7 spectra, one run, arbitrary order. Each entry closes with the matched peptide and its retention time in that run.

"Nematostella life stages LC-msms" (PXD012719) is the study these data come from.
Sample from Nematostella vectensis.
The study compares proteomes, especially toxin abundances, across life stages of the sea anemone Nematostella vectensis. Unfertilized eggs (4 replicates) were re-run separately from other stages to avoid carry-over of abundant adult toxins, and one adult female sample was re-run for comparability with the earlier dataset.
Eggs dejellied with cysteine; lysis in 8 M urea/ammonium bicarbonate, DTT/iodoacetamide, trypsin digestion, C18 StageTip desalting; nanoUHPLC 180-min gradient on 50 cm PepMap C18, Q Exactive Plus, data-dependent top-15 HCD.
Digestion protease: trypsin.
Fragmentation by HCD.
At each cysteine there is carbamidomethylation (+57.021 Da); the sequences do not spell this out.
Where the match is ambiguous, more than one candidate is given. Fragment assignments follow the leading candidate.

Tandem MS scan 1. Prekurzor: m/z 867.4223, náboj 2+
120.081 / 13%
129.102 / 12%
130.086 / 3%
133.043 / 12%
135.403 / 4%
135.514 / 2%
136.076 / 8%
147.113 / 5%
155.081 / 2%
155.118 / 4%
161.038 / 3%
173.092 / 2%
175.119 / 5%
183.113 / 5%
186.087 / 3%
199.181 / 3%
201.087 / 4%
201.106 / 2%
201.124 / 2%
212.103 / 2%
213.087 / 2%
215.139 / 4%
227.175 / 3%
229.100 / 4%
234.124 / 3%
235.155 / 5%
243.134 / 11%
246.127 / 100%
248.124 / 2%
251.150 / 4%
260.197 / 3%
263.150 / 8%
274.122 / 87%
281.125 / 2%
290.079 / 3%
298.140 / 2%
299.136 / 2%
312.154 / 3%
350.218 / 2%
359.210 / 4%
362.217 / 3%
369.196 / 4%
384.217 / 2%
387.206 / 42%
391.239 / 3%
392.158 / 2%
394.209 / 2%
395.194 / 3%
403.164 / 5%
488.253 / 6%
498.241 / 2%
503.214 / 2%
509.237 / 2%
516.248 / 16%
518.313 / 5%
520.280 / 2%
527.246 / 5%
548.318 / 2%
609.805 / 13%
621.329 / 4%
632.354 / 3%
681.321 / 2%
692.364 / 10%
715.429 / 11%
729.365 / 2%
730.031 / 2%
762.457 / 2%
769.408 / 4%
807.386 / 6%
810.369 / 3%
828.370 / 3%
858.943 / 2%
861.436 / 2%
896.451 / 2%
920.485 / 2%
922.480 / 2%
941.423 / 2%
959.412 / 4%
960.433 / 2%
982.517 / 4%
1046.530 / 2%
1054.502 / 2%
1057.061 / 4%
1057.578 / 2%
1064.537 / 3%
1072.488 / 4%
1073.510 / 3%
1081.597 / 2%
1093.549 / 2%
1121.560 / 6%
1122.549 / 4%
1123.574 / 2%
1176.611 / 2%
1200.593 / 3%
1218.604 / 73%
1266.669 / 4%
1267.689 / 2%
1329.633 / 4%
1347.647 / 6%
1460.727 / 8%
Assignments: 147.113 [y1 +K] | 260.197 [y2 +L] | 391.239 [y3 +M] | 520.280 [y4 +E] | 621.329 [y5 +T] | 692.364 [y6 +A] | 807.386 [y7 +D] | 920.485 [y8 +I] | 1064.537 [y10 +GS] | 1121.560 [y11 +G] | 1218.604 [y12 +P] | 609.805 [y12++] | 1347.647 [y13 +E] | 1460.727 [y14 +L] | 274.122 [b2 +CI] | 387.206 [b3 +L] | 516.248 [b4 +E] | 129.102 [y1-H2O] | 130.086 [y1-NH3] | 1046.530 [y10-H2O] | 1200.593 [y12-H2O] | 1329.633 [y13-H2O] | 369.196 [b3-H2O] | 498.241 [b4-H2O] | 133.043 [a1] | 246.127 [a2] | 359.210 [a3] | 488.253 [a4] | 155.081 [PG internal] | 173.092 [AT internal] | 183.113 [SI-H2O internal] | 199.181 [IL-CO internal] | 201.124 [SI internal] | 212.103 [PGG internal] | 215.139 [LE-CO internal] | 227.175 [IL internal] | 243.134 [LE internal] | 299.136 [PGGS internal] | 527.246 [PGGSID internal]
Match: CILEPGGSIDATEMLK
Chance of being right: 0.99
RT (min): 101.2

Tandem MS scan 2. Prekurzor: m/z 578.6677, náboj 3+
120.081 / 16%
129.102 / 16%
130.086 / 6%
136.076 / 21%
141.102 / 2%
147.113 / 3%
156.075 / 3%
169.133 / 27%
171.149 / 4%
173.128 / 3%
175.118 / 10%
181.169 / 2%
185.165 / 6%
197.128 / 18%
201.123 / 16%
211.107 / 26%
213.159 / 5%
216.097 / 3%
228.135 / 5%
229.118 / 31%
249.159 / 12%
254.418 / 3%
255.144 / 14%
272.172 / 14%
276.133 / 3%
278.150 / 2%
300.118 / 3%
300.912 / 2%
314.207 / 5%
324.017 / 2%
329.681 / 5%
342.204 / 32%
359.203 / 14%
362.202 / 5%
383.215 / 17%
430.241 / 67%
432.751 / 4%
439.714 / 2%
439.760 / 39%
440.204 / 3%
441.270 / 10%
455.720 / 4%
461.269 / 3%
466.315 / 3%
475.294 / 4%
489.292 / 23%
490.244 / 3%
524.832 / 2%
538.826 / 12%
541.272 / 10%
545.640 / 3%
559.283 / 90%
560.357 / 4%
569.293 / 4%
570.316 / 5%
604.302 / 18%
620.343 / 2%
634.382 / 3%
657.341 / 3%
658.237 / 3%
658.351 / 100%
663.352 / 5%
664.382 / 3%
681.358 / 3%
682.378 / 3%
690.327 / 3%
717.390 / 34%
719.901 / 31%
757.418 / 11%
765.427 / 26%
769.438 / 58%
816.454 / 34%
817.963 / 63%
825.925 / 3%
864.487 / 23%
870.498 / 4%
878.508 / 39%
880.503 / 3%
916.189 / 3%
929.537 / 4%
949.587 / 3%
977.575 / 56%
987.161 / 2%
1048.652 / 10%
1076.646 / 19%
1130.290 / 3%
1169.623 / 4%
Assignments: 175.118 [y1 +R] | 272.172 [y2 +P] | 359.203 [y3 +S] | 430.241 [y4 +A] | 559.283 [y5 +E] | 658.351 [y6 +V] | 329.681 [y6++] | 757.418 [y7 +V] | 870.498 [y8 +L] | 1169.623 [y11 +PSD] | 719.901 [y13++ +LR] | 769.438 [y14++ +V] | 817.963 [y15++ +P] | 197.128 [b2 +VP] | 864.487 [b8] | 432.751 [b8++] | 977.575 [b9 +L] | 489.292 [b9++] | 1076.646 [b10 +V] | 538.826 [b10++] | 255.144 [y2-NH3] | 541.272 [y5-H2O] | 169.133 [a2] | 949.587 [a9] | 1048.652 [a10] | 185.165 [VL-CO internal] | 201.123 [DL-CO internal] | 213.159 [VL internal] | 229.118 [DL internal] | 300.118 [PSD internal] | 441.270 [LVVE internal] | 466.315 [PVLR internal]
Match: VPVLRPSDLVVEASPR
Chance of being right: 0.99
RT (min): 86.0

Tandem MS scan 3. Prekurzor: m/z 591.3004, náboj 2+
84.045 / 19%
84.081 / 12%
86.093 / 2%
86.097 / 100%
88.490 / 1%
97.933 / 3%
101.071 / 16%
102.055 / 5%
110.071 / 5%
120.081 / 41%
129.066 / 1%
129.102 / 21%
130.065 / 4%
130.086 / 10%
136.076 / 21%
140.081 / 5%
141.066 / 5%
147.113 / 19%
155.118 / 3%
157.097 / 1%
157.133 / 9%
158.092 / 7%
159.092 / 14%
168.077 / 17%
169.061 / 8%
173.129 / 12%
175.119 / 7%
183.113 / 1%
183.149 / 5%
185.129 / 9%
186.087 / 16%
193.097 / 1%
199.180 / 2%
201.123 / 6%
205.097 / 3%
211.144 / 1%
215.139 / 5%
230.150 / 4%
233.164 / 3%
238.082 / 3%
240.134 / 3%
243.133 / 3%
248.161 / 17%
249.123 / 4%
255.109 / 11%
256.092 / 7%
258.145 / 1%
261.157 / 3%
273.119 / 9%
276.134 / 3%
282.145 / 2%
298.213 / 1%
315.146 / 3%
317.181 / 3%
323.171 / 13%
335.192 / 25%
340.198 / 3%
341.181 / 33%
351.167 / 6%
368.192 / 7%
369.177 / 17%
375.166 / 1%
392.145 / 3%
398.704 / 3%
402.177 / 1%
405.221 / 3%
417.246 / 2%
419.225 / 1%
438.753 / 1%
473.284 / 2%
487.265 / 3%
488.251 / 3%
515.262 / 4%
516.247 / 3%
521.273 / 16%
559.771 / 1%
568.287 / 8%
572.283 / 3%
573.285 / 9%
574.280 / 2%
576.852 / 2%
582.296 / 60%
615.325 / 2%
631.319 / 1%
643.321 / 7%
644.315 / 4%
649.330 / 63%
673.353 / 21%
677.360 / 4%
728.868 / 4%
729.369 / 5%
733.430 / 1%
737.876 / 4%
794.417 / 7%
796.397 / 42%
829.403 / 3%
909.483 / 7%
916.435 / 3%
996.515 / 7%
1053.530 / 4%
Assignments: 147.113 [y1 +K] | 248.161 [y2 +T] | 335.192 [y3 +S] | 521.273 [y4 +W] | 649.330 [y6 +GA] | 796.397 [y7 +F] | 398.704 [y7++] | 909.483 [y8 +L] | 996.515 [y9 +S] | 1053.530 [y10 +G] | 186.087 [b2 +QG] | 273.119 [b3 +S] | 129.102 [y1-H2O] | 130.086 [y1-NH3] | 230.150 [y2-H2O] | 317.181 [y3-H2O] | 631.319 [y6-H2O] | 168.077 [b2-H2O] | 169.061 [b2-NH3] | 255.109 [b3-H2O] | 256.092 [b3-NH3] | 368.192 [b4-H2O] | 369.177 [b4-NH3] | 515.262 [b5-H2O] | 516.247 [b5-NH3] | 572.283 [b6-H2O] | 643.321 [b7-H2O] | 829.403 [b8-H2O] | 916.435 [b9-H2O] | 101.071 [a1] | 158.092 [a2] | 582.296 [p-H2O++] | 129.066 [GA internal] | 173.129 [SL-CO internal] | 183.113 [SL-H2O internal] | 201.123 [SL internal] | 205.097 [FG internal] | 240.134 [GSL-H2O internal] | 258.145 [GSL internal] | 276.134 [FGA internal] | 315.146 [GAW internal] | 375.166 [WST internal] | 402.177 [GAWS internal] | 84.045 [imm Q-NH3] | 84.081 [imm K-NH3] | 86.097 [imm L/I] | 120.081 [imm F] | 159.092 [imm W]
Match: QGSLFGAWSTK
Chance of being right: 0.99
RT (min): 87.6

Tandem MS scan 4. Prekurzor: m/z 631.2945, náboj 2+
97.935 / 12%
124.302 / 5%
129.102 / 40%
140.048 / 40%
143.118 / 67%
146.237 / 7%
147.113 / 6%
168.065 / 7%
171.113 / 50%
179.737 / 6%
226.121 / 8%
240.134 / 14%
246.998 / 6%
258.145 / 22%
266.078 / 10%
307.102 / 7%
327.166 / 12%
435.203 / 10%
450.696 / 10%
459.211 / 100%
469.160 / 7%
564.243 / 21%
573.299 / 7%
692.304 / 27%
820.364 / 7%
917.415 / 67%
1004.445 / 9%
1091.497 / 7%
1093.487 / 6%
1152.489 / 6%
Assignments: 147.113 [y1 +K] | 435.203 [y3 +CQ] | 564.243 [y4 +E] | 692.304 [y5 +Q] | 820.364 [y6 +Q] | 917.415 [y7 +P] | 459.211 [y7++] | 1004.445 [y8 +S] | 171.113 [b2 +GL] | 258.145 [b3 +S] | 129.102 [y1-H2O] | 450.696 [y7-NH3++] | 240.134 [b3-H2O] | 327.166 [b4-H2O] | 143.118 [a2]
Match: GLSSPQQECQK
Chance of being right: 0.99
RT (min): 46.0

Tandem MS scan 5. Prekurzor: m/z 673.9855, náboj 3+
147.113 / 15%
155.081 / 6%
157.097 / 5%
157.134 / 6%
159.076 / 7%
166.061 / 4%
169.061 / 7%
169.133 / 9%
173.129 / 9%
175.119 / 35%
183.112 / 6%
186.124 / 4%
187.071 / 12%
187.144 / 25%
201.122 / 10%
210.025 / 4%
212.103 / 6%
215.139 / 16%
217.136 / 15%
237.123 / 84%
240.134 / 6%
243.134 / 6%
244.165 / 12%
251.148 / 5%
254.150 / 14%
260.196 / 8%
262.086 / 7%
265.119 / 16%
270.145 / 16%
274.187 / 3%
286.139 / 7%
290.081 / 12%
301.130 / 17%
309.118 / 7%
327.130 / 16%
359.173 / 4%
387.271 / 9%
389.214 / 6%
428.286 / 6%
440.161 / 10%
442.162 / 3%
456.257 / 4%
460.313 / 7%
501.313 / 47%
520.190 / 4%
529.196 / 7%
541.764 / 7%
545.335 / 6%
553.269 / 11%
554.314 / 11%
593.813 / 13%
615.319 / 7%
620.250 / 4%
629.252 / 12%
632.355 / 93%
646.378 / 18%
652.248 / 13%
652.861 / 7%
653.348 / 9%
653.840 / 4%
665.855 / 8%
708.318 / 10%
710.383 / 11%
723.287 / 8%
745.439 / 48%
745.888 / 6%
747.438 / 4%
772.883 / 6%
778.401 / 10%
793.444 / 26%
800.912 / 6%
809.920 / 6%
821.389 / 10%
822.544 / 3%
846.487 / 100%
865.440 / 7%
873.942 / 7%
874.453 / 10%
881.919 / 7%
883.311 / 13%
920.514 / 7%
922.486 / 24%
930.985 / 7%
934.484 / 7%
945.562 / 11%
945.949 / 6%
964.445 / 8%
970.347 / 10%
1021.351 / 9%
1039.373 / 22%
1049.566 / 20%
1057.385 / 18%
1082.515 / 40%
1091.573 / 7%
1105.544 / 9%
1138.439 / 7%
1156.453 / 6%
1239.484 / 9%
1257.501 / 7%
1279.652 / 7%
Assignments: 175.119 [y1 +R] | 274.187 [y2 +V] | 387.271 [y3 +L] | 501.313 [y4 +N] | 632.355 [y5 +M] | 745.439 [y6 +L] | 846.487 [y7 +T] | 945.562 [y8 +V] | 1279.652 [y11 +CSS] | 772.883 [y14++ +GHA] | 881.919 [y16++ +SM] | 945.949 [y18++ +GA] | 187.071 [b2 +EG] | 615.319 [y5-NH3] | 169.061 [b2-H2O] | 327.130 [b4-H2O] | 652.248 [b7-H2O] | 723.287 [b8-H2O] | 883.311 [b9-H2O] | 442.162 [b9-H2O++] | 970.347 [b10-H2O] | 1057.385 [b11-H2O] | 529.196 [b11-H2O++] | 1156.453 [b12-H2O] | 1257.501 [b13-H2O] | 629.252 [b13-H2O++] | 159.076 [a2] | 359.173 [LMN internal]
Match: EGASMGHACSSVTLMNLVR
Chance of being right: 0.99
RT (min): 86.3

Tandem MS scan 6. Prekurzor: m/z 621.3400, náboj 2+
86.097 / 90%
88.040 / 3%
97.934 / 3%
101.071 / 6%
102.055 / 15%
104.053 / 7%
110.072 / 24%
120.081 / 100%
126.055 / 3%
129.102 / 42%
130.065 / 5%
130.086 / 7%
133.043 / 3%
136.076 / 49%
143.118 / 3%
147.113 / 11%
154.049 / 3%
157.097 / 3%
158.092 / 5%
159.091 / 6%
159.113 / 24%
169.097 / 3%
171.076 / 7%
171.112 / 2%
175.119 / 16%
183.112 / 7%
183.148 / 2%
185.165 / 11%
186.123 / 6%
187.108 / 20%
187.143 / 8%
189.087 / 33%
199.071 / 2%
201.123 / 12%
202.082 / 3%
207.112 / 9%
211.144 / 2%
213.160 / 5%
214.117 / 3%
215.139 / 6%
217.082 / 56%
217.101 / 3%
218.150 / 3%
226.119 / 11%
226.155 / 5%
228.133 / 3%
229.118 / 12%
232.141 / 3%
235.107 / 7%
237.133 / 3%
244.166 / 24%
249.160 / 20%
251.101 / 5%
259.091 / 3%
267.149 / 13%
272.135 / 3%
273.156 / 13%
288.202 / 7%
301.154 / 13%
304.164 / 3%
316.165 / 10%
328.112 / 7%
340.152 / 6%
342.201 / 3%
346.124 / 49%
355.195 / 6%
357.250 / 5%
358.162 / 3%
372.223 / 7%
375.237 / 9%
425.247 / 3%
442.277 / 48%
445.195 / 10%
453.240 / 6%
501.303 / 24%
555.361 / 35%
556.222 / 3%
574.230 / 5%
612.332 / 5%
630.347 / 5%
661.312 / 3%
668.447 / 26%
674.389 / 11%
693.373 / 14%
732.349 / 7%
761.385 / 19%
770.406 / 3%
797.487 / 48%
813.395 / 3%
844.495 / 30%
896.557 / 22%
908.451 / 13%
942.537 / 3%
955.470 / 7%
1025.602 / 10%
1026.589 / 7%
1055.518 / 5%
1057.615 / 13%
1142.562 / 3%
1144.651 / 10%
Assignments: 175.119 [y1 +R] | 232.141 [y2 +G] | 442.277 [y4 +PL] | 555.361 [y5 +L] | 668.447 [y6 +I] | 797.487 [y7 +E] | 896.557 [y8 +V] | 1025.602 [y9 +E] | 217.082 [b2 +SE] | 346.124 [b3 +E] | 445.195 [b4 +V] | 574.230 [b5 +E] | 158.092 [y1-NH3] | 425.247 [y4-NH3] | 199.071 [b2-H2O] | 328.112 [b3-H2O] | 556.222 [b5-H2O] | 189.087 [a2] | 612.332 [p-H2O++] | 340.152 [EEV-H2O internal] | 342.201 [VEI internal] | 358.162 [EEV internal] | 86.097 [imm L/I] | 102.055 [imm E]
Match: SEEVEILPLGR
Chance of being right: 0.99
RT (min): 89.8

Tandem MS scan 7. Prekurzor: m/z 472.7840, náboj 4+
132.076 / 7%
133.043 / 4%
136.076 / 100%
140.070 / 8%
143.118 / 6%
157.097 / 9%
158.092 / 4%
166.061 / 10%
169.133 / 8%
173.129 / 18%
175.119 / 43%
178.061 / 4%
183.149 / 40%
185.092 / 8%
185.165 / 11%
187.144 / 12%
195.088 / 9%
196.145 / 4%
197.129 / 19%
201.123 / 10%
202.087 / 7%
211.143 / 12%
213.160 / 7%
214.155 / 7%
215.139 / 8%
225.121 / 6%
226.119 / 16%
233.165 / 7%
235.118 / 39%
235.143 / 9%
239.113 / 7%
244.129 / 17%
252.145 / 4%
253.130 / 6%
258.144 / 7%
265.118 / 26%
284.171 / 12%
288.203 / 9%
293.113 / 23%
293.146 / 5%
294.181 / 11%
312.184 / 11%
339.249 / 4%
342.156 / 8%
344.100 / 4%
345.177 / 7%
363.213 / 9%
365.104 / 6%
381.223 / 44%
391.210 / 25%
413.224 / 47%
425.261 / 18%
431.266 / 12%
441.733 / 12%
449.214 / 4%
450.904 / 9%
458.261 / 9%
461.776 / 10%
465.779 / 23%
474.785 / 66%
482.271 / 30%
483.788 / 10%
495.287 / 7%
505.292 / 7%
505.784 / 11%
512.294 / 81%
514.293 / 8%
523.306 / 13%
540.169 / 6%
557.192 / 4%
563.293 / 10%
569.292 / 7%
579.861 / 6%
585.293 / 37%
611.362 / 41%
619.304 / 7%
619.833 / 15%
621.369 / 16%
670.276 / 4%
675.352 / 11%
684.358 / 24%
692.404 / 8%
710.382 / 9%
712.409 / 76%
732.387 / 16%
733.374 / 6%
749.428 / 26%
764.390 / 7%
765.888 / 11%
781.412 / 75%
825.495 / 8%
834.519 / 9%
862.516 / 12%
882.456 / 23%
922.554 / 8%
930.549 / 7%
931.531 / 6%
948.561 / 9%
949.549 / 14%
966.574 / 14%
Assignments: 175.119 [y1 +R] | 413.224 [y3 +TH] | 512.294 [y4 +V] | 611.362 [y5 +V] | 712.409 [y6 +T] | 825.495 [y7 +I] | 922.554 [y8 +P] | 461.776 [y8++] | 505.292 [y9++ +S] | 966.574 [b9] | 483.788 [b9++] | 158.092 [y1-NH3] | 482.271 [b4-NH3] | 692.404 [b6-NH3] | 749.428 [b7-NH3] | 862.516 [b8-NH3] | 431.266 [b8-H2O++] | 948.561 [b9-H2O] | 949.549 [b9-NH3] | 474.785 [b9-H2O++] | 523.306 [b10-H2O++] | 258.144 [GIS internal]
Match: QTLRPIGISPITVVTHR
Chance of being right: 0.99
RT (min): 77.3